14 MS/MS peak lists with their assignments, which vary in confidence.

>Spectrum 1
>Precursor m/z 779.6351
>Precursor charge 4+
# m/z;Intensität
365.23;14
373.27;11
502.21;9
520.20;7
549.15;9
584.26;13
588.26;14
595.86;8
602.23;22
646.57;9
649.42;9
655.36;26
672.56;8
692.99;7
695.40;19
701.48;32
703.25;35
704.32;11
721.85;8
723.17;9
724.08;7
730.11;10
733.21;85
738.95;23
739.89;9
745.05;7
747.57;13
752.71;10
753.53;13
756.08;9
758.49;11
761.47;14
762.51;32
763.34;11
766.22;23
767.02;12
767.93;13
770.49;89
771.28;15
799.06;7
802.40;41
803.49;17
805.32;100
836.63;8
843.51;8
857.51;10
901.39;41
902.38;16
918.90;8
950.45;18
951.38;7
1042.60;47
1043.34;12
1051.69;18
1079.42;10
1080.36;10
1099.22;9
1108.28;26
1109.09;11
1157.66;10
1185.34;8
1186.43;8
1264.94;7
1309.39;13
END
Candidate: ALLEAQHHPVSATSVDQDDSIVVDPQSTR, 0.99
Intensity explained: 44%
From protein: Dystrophin (CGI_10026650, K1S5H9)
Residues whose order the peaks leave open: A1-S14, V15-Q17, P25-R29
Assignments: y5 (588.26), y6 (703.25), y7 (802.40), y8 (901.39), b14²⁺ (721.85), b17³⁺ (595.86), b18²⁺ (950.45), b19³⁺ (672.56), b20²⁺ (1051.69), b20³⁺ (701.48), b22²⁺ (1157.66), b23³⁺ (805.32), b24²⁺ (1264.94), b24³⁺ (843.51), b10-NH3 (1079.42), b15-H2O²⁺ (762.51), b20-H2O²⁺ (1042.60), b21²⁺ or y21²⁺ (1108.28), y6 M+1 (704.32), y7 M+1 (803.49), y8 M+1 (902.38)

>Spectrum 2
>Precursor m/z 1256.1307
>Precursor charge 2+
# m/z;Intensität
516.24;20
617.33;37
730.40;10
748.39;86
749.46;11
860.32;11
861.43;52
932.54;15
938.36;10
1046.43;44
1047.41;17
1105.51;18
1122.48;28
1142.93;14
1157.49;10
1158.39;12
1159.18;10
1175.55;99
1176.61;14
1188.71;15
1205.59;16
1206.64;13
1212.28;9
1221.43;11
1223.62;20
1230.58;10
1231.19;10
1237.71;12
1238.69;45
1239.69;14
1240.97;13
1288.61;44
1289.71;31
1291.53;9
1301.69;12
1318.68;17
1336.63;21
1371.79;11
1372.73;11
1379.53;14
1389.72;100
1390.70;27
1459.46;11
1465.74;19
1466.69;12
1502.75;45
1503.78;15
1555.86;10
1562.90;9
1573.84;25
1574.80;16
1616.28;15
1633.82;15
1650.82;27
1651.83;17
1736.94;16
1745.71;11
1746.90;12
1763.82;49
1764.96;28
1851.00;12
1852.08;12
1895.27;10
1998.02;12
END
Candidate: DIDGLFNYALTLENAIMTNVQR, 0.99
Intensity explained: 77%
Residues whose order the peaks leave open: D1-L5, N19-R22
Assignments: y4 (516.24), y5 (617.33), y6 (748.39), y7 (861.43), y8 (932.54), y9 (1046.43), y10 (1175.55), y11 (1288.61), y12 (1389.72), y13 (1502.75), y14 (1573.84), y15 (1736.94), y16 (1851.00), y17 (1998.02), b8 (938.36), b10 (1122.48), b11 (1223.62), b12 (1336.63), b13 (1465.74), b15 (1650.82), b16 (1763.82), y6-H2O (730.40), y10-H2O (1157.49), b10-NH3 (1105.51), b11-H2O (1205.59), b12-H2O (1318.68), b15-NH3 (1633.82), y6 M+1 (749.46), y9 M+1 (1047.41), y10 M+1 (1176.61), b11-H2O M+1 (1206.64), y11 M+1 (1289.71), y12 M+1 (1390.70), b13 M+1 (1466.69), y13 M+1 (1503.78), y14 M+1 (1574.80), b15 M+1 (1651.83), b16 M+1 (1764.96), y16 M+1 (1852.08)

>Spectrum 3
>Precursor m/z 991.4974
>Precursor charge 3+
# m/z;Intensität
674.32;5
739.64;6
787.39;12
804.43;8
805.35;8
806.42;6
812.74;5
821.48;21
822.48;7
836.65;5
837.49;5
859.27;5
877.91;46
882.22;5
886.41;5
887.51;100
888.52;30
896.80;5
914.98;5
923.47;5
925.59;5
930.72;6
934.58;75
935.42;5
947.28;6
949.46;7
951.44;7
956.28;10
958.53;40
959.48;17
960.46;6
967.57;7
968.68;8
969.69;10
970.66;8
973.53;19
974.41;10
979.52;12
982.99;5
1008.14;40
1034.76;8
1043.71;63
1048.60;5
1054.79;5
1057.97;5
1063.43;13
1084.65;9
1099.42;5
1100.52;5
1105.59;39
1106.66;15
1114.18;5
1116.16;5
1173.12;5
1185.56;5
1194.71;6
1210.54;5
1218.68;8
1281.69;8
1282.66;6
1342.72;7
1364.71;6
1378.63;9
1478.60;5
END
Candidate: NADATGGSMPMTC[+57.0215]LAYLLFAPAGIFLAAK, 0.90
Intensity explained: 63%
From protein: Uncharacterized protein (CGI_10021396, K1R6X4)
Residues whose order the peaks leave open: N1-S8, P10-A15, P21-L26, A28-K29
Assignments: y9 (887.51), y10 (958.53), y11 (1105.59), y12 (1218.68), y20²⁺ (1084.65), b8 (674.32), b9 (805.35), b15 (1478.60), b16²⁺ (821.48), b17²⁺ (877.91), b18²⁺ (934.58), b19²⁺ (1008.14), b20²⁺ (1043.71), b26²⁺ (1342.72), b27²⁺ (1378.63), y9 M+1 (888.52), y10 M+1 (959.48), y11 M+1 (1106.66)

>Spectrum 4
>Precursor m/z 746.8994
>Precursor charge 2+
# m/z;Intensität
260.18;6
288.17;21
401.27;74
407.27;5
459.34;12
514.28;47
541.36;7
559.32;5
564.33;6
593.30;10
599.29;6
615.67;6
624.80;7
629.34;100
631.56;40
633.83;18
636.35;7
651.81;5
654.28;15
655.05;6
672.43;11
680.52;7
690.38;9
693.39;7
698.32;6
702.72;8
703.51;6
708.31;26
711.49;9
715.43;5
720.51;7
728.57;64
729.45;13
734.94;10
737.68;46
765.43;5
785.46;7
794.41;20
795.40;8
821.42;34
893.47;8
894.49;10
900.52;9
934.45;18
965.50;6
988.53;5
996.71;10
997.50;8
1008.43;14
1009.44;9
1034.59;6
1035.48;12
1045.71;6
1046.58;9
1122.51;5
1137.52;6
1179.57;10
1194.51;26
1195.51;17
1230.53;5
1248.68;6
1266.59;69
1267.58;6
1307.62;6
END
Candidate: IISGSTLLDSVMEK, 0.99
Intensity explained: 34%
From protein: Vacuolar protein sorting-associated protein 33A (A0A8W8JS60)
Residues whose order the peaks leave open: S10-V11, M12-K14
Assignments: y3 (407.27), y5 (593.30), y6 (708.31), y7 (821.42), y8 (934.45), y9 (1035.48), y10 (1122.51), y11 (1179.57), y12 (1266.59), y12²⁺ (633.83), b6 (559.32), b7 (672.43), b8 (785.46), b9 (900.52), y12-H2O (1248.68), y12-H2O²⁺ (624.80), b6-H2O (541.36), b7-H2O (654.28), y13²⁺ or y6-H2O (690.38), prec-H2O²⁺ (737.68), y12 M+1 (1267.58)

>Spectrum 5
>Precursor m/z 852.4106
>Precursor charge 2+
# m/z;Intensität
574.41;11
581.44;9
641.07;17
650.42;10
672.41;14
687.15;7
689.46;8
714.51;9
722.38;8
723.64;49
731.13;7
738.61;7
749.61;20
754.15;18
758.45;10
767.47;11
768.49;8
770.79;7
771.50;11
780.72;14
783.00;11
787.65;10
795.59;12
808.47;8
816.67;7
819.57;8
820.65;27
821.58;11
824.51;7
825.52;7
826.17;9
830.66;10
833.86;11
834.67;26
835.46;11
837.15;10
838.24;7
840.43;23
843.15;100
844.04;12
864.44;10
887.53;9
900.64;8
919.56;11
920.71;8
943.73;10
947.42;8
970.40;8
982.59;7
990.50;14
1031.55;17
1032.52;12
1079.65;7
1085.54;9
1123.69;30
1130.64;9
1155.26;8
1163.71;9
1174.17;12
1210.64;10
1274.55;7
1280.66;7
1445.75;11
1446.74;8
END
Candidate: QEPETQAVMDWLQK via the M+1 peak, 0.80
Assignments: y4 (574.41), y5 (689.46), y6 (820.65), y7 (919.56), y8 (990.50), y12 (1445.75), y12²⁺ (723.64), y5-NH3 (672.41), prec-H2O²⁺ (843.15), y6 M+1 (821.58), y7 M+1 (920.71), y12 M+1 (1446.74)

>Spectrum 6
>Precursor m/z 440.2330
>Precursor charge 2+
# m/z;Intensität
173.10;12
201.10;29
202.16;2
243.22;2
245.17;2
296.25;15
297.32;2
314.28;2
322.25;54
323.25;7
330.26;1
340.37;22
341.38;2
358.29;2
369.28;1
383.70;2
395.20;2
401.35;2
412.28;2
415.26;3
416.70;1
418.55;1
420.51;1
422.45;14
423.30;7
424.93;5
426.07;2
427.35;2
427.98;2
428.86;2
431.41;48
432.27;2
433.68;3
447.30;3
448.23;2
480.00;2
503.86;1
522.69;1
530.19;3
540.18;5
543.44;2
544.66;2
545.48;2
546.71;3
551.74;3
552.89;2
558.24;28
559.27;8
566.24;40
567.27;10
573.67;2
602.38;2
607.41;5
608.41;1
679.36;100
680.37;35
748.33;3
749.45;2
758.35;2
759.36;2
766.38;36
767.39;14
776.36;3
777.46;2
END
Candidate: ISLEDFR, 0.90
Intensity explained: 80%
Residues whose order the peaks leave open: E4-D5, F6-R7
Assignments: y2 (322.25), y4 (566.24), y5 (679.36), y5²⁺ (340.37), y6 (766.38), b2 (201.10), b3 (314.28), b5 (558.24), y6-H2O (748.33), b3-H2O (296.25), b5-H2O (540.18), a2 (173.10), a4 (415.26), prec-H2O²⁺ (431.41), b5 M+1 (559.27), y4 M+1 (567.27), y5 M+1 (680.37), y6-H2O M+1 (749.45), y6 M+1 (767.39)

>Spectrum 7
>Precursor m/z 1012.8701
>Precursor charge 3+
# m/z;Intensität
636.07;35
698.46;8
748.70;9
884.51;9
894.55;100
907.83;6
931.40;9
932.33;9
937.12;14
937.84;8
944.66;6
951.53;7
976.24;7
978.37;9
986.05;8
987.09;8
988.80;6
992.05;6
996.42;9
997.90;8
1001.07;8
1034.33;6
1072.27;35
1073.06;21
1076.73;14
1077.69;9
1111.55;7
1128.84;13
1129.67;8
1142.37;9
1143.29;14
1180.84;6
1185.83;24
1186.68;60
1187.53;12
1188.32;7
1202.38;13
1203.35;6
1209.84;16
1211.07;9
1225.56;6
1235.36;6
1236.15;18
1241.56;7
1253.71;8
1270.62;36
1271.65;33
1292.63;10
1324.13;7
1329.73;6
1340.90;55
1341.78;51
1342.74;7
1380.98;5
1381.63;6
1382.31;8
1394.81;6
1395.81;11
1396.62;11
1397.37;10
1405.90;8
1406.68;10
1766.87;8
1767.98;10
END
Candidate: EPLPEGLFWLLVTGDVPTQQQVEAITR, 0.90
Intensity explained: 23%
Residues whose order the peaks leave open: E1-P2, L3-E5, G6-V12, G14-V16, P17-T18, Q20-R27
Assignments: y8 (944.66), y9 (1072.27), y11 (1270.62), y11²⁺ (636.07), y22²⁺ (1236.15), y25²⁺ (1405.90), b12 (1394.81), b13²⁺ (748.70), b16 (1766.87), y11-NH3 (1253.71), y11 M+1 (1271.65), b16 M+1 (1767.98)

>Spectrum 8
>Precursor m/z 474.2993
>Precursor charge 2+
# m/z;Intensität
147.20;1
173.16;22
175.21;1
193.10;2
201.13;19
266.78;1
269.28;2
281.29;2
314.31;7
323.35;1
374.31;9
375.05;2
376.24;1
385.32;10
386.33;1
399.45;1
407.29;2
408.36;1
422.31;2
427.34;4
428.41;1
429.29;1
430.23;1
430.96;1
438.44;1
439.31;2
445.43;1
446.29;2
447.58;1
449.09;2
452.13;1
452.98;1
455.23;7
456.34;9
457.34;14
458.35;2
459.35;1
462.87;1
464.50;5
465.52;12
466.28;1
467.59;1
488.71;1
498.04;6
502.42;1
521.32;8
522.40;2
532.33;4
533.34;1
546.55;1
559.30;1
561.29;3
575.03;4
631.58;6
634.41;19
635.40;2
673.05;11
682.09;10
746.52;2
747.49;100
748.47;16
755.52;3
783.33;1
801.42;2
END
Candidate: SILINFIK, 0.95
Intensity explained: 60%
Residues whose order the peaks leave open: S1-I2, N5-K8
Assignments: y4 (521.32), y5 (634.41), y6 (747.49), y6²⁺ (374.31), b2 (201.13), b3 (314.31), b4 (427.34), a2 (173.16), prec-H2O²⁺ (465.52), b4 M+1 (428.41), y4 M+1 (522.40), y5 M+1 (635.40), y6 M+1 (748.47)

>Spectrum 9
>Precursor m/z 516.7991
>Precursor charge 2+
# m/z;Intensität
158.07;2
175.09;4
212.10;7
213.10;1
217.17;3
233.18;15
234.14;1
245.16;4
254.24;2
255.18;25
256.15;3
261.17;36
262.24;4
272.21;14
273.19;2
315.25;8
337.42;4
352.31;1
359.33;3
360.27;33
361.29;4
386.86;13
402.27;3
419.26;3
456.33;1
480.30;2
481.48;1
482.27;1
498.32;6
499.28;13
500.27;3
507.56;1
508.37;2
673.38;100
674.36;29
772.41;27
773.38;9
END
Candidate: FLVPAMNLK, 0.90
Intensity explained: 67%
Residues whose order the peaks leave open: F1-L2, P4-K9
Assignments: y6 (673.38), y6²⁺ (337.42), y7 (772.41), y7²⁺ (386.86), b2 (261.17), b3 (360.27), a2 (233.18), b3 M+1 (361.29), y6 M+1 (674.36)

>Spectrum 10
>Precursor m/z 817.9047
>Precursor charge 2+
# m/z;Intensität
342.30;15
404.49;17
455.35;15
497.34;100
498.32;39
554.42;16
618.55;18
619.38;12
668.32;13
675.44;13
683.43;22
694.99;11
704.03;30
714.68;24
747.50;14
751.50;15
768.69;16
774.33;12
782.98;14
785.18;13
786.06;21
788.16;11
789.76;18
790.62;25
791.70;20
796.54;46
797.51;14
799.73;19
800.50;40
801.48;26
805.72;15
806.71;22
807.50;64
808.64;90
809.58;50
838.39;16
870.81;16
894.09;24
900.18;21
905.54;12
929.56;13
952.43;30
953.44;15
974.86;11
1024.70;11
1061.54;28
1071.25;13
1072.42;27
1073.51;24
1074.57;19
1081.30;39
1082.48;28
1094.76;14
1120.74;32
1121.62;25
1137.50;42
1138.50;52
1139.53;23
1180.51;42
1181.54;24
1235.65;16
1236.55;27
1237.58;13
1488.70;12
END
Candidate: VELIVENSDNM[+15.9949]EVK, 0.90
Intensity explained: 27%
Residues whose order the peaks leave open: D9-V13
Assignments: y6 (751.50), y7 (838.39), y8 (952.43), y9 (1081.30), y10 (1180.51), y12²⁺ (704.03), y13²⁺ (768.69), b3 (342.30), b4 (455.35), b5 (554.42), b6 (683.43), b13 (1488.70), prec-H2O²⁺ (808.64), y8 M+1 (953.44), y9 M+1 (1082.48), y10 M+1 (1181.54)

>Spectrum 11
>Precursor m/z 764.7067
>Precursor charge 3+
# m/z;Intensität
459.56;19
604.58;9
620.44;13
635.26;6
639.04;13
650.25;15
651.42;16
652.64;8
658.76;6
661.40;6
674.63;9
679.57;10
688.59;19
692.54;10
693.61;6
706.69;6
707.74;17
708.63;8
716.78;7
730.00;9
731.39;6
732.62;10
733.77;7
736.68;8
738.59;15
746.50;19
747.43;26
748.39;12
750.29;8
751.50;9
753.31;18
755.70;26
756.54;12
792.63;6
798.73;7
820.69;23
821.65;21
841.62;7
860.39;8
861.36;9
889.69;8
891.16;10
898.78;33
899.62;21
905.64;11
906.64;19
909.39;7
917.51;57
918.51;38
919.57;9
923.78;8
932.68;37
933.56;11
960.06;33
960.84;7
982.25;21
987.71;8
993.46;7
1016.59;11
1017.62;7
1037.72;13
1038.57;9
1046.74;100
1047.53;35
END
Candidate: TVEVSPHQDPWVGLNWGQDK, 0.99
Intensity explained: 40%
From protein: Epidermal growth factor receptor substrate 15 (A0A8W8IM11)
Residues whose order the peaks leave open: T1-V2, S5-H7, Q8-D9, P10-W11, N15-K20
Assignments: y6 (747.43), y8 (917.51), y9 (1016.59), y11²⁺ (650.25), y16²⁺ (932.68), y17²⁺ (982.25), y18²⁺ (1046.74), b7 (750.29), b9 (993.46), b11²⁺ (639.04), b12²⁺ (688.59), b13²⁺ (716.78), y12²⁺ or b13-H2O²⁺ (707.74), y6 M+1 (748.39), y8 M+1 (918.51), y9 M+1 (1017.62)

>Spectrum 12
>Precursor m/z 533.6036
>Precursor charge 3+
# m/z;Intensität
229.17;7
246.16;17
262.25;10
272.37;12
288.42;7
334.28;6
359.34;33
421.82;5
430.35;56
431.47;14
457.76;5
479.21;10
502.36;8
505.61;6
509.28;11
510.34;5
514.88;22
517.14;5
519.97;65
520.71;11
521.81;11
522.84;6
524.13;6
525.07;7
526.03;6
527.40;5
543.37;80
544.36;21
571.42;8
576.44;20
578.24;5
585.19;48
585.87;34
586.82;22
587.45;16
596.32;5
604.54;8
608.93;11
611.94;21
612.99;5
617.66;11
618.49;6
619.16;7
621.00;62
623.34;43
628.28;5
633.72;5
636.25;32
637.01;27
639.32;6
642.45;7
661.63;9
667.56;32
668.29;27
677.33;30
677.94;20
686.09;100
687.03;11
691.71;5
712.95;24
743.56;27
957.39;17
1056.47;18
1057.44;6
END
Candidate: HSGNLSMDDVIAIAR, 0.99
Intensity explained: 50%
Residues whose order the peaks leave open: H1-L5, M7-D8
Assignments: y2 (246.16), y3 (359.34), y4 (430.35), y5 (543.37), y5²⁺ (272.37), y6 (642.45), y9²⁺ (502.36), b5 (509.28), b6 (596.32), b8²⁺ (421.82), b9 (957.39), b9²⁺ (479.21), b10 (1056.47), b11²⁺ (585.19), b12²⁺ (621.00), b13²⁺ (677.33), b14²⁺ (712.95), y2-NH3 (229.17), b6-H2O (578.24), b10-H2O²⁺ (519.97), b11-H2O²⁺ (576.44), b12-H2O²⁺ (611.94), y4 M+1 (431.47), y5 M+1 (544.36), b10 M+1 (1057.44)

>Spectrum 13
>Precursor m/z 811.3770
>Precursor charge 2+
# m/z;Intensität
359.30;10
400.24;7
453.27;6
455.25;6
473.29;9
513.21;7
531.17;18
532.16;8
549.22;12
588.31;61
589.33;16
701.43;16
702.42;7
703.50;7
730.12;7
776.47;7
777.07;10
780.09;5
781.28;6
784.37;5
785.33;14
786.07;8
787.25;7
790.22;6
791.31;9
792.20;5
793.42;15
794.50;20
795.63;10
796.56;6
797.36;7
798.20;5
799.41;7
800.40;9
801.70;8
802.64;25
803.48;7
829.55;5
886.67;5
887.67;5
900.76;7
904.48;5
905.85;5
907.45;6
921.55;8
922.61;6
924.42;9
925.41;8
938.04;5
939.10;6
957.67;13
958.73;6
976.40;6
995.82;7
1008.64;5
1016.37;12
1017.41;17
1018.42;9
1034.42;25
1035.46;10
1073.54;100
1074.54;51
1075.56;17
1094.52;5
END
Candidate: DTNSMPFQLPGQMR, 0.90
Intensity explained: 55%
Residues whose order the peaks leave open: D1-M5, P6-F7, P10-R14
Assignments: y5 (588.31), y6 (701.43), y7 (829.55), y9 (1073.54), b5 (549.22), b7 (793.42), b9 (1034.42), y4-H2O (473.29), b4-H2O (400.24), b5-H2O (531.17), b9-H2O (1016.37), b9-NH3 (1017.41), prec-H2O²⁺ (802.64), y5 M+1 (589.33), y6 M+1 (702.42), b9-NH3 M+1 (1018.42), b9 M+1 (1035.46), y9 M+1 (1074.54)

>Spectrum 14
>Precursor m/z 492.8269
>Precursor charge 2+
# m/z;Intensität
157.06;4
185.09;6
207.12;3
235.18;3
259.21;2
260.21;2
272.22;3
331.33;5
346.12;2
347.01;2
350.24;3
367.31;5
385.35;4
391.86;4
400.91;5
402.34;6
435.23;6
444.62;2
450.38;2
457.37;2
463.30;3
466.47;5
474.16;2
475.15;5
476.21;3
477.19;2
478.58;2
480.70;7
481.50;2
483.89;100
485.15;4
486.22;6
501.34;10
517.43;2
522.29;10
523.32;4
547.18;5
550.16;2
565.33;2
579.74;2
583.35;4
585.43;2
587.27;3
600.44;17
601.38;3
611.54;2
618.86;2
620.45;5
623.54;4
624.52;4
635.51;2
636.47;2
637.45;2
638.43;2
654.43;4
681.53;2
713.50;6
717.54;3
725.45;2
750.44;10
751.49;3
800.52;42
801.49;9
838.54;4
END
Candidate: ALSLVVAALK, 0.99
Intensity explained: 60%
Residues whose order the peaks leave open: A1-L2
Assignments: y2 (260.21), y3 (331.33), y4 (402.34), y5 (501.34), y6 (600.44), y7 (713.50), y8 (800.52), b2 (185.09), b3 (272.22), b7 (654.43), b8 (725.45), b9 (838.54), b4-H2O (367.31), b6-H2O (565.33), b7-H2O (636.47), a2 (157.06), prec-H2O²⁺ (483.89), y6 M+1 (601.38), y8 M+1 (801.49)

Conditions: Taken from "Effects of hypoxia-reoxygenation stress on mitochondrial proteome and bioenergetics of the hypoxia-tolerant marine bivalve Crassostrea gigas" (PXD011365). The sample was prepared from Magallana gigas. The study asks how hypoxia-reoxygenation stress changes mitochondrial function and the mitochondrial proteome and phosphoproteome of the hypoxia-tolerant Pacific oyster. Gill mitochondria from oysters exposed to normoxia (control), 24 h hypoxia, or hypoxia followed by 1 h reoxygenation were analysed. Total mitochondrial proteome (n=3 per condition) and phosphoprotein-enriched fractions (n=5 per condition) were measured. The digesting enzyme was trypsin. Fragment masses are of low resolution, good to about 0.5 m/z.